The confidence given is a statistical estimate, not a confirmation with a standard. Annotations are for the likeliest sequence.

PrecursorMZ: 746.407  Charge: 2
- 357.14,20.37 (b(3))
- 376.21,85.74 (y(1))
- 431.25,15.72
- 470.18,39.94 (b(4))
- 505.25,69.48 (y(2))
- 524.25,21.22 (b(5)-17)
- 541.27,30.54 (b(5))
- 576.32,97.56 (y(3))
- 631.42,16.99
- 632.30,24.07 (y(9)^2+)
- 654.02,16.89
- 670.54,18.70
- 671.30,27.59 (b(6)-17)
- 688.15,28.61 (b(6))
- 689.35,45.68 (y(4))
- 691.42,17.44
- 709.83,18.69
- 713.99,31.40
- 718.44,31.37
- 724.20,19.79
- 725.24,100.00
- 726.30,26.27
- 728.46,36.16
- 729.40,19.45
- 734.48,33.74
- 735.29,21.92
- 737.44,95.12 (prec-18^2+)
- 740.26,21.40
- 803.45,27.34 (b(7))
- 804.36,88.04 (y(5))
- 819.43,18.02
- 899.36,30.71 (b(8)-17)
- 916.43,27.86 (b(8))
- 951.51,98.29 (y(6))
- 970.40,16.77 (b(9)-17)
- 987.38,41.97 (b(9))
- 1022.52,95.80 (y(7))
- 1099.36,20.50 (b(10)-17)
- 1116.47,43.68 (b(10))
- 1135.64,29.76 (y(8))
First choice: NNQLAFDIAEK[+229.1629]
Confidence: almost certain, 99%
Formula: C63[13C]4H107N16[15N]O21
Theoretical neutral mass: 1490.7932 Da
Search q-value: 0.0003
Neutral mass: 1490.799 Da
Order not shown by the fragments: none

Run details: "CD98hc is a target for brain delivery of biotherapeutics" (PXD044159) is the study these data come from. The material is from Homo sapiens. enzyme=trypsin. The mass spectrometer used was Orbitrap Fusion, with CID as the fragmentation method. MS2 resolution: low (0.5 m/z tolerance).